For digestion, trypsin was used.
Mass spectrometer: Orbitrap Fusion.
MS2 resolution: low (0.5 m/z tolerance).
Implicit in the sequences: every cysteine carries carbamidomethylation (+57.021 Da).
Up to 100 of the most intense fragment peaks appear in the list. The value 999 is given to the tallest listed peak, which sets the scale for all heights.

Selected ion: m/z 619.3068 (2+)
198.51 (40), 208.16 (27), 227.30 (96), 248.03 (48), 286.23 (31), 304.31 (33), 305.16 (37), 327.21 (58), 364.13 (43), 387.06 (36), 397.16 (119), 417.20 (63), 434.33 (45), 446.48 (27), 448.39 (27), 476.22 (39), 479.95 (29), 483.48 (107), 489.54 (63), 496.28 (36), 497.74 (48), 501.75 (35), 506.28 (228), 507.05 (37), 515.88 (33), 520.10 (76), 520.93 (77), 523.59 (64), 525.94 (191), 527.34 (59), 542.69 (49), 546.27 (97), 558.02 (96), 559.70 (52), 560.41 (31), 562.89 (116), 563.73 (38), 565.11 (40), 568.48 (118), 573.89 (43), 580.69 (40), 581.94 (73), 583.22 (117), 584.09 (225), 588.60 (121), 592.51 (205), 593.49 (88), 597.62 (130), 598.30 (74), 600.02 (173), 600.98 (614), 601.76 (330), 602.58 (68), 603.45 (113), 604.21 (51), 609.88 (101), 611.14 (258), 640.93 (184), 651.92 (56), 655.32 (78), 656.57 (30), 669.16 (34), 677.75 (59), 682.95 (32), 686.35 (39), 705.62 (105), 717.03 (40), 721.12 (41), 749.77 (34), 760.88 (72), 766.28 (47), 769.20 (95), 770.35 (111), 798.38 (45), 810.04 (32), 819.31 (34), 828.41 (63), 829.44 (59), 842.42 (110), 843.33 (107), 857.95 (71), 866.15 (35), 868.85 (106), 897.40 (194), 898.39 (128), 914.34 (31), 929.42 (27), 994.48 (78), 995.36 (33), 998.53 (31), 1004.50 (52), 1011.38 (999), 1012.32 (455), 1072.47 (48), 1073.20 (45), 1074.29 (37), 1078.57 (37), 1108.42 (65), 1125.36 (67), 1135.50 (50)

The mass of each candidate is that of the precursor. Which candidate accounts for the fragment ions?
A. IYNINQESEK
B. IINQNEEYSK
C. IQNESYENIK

Best fit: B

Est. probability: 0.99
Fragment ions:
b2 227.30
y3 397.16
y8²⁺ 506.28
y9²⁺ 562.89
b5 583.22
y5 655.32
y6 769.20
y7 897.40
y7+i 898.39
b8 1004.50
y8 1011.38
y8+i 1012.32